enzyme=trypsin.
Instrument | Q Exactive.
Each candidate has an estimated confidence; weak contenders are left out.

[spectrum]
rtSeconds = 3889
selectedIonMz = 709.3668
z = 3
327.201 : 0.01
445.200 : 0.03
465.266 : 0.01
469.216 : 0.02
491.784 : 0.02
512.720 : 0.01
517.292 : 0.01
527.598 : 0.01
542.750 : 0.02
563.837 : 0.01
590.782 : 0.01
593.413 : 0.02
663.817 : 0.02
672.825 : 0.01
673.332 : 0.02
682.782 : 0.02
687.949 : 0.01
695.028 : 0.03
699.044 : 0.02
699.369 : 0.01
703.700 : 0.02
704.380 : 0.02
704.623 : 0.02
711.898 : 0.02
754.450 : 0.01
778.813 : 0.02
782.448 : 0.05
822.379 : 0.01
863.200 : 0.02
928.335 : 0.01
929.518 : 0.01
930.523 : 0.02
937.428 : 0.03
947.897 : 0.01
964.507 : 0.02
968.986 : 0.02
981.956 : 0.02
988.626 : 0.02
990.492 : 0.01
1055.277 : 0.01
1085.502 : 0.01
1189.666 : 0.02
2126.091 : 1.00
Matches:
  RTVAAPSVFIFPPSDEQLK with an aluminium ion in place of three protons (+23.958 Da); the site is not settled | about even
Peak annotations:
2126.091 precursor
782.448 b8
937.428 y8
542.750 y9++
1189.666 b11
469.216 y8++
703.700 precursor-NH3+++
673.332 y11++ 13C
663.817 y11-H2O++
930.523 b9 13C
672.825 y11++
929.518 b9
590.782 y10-NH3++
465.266 b9++
517.292 y4
990.492 b18++